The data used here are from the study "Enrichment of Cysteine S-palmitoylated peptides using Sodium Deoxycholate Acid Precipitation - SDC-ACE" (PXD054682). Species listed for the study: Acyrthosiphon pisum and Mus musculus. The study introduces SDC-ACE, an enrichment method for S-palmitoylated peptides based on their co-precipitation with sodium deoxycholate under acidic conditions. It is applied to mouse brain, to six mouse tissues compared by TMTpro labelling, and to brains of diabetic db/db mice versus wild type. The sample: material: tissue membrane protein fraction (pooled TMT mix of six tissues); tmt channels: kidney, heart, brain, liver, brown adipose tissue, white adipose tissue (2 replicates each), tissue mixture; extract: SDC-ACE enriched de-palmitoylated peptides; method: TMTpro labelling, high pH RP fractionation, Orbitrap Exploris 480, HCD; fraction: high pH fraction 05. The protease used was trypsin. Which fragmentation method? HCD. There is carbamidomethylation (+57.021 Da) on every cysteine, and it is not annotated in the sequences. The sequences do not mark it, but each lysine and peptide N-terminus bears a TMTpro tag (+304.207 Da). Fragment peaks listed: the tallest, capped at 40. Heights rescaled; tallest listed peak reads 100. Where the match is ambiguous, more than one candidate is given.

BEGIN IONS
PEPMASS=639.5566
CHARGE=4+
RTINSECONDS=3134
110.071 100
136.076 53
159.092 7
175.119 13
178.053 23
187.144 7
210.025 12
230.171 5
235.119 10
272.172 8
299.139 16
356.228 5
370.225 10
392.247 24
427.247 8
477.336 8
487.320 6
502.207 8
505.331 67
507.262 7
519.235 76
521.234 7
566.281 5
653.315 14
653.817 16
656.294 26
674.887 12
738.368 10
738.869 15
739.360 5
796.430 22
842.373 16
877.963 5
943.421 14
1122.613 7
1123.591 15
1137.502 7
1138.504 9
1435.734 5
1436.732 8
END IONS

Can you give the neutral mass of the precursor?
It comes to 2554.197 Da, via (m/z − 1.00728) × 4.

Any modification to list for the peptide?
No.

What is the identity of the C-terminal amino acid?
Arginine (R)

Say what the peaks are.
y1 at 175.119; y4 at 519.235; y5 at 656.294; y6 at 842.373; y7 at 943.421; y9 at 1137.502; b1 at 392.247; b2 at 505.331; b4(2+) at 370.225; b5(2+) at 427.247; b6(2+) at 507.262; b8(2+) at 653.315; b10(2+) at 738.368; y4-NH3 at 502.207; b2-H2O at 487.320; a2 at 477.336; internal PH at 235.119; immonium H at 110.071; immonium Y at 136.076; immonium W at 159.092; b8(2+) M+1 at 653.817; b10(2+) M+1 at 738.869; y9 M+1 at 1138.504

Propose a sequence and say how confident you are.
1) SIPHNCYEIGHTWHPSCR (99%)

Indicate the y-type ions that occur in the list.
y1, y4, y5, y6, y7 and y9.

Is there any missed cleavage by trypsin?
There are none.